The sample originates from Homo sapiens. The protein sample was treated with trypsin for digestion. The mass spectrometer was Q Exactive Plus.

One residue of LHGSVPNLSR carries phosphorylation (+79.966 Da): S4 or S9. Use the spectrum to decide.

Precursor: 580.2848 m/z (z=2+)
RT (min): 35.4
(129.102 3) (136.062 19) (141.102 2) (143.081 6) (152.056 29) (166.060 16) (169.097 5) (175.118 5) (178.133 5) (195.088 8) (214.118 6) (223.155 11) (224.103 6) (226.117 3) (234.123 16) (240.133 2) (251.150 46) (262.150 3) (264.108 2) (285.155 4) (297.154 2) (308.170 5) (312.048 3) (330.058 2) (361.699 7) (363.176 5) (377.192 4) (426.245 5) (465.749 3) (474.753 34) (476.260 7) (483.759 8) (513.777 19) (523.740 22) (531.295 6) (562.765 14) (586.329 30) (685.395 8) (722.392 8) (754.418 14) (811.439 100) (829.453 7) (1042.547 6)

Judged by y2 at 262.150, y5 at 586.329 and y6 at 685.395, the fit is to S4 and not to S9. The modified site is S4, giving LHGS[+79.9663]VPNLSR.

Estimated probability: 99%
Identified fragments: 175.118 = y1 | 195.088 = int. HG | 223.155 = a2 | 251.150 = b2 | 262.150 = y2 | 285.155 = y5-NH3(2+) | 308.170 = b3 | 377.192 = b4-H3PO4 | 474.753 = y9-H3PO4(2+) | 476.260 = b5-H3PO4 | 523.740 = y9(2+) | 531.295 = precursor-H3PO4(2+) | 586.329 = y5 | 685.395 = y6 | 754.418 = y7-H3PO4 | 811.439 = y8-H3PO4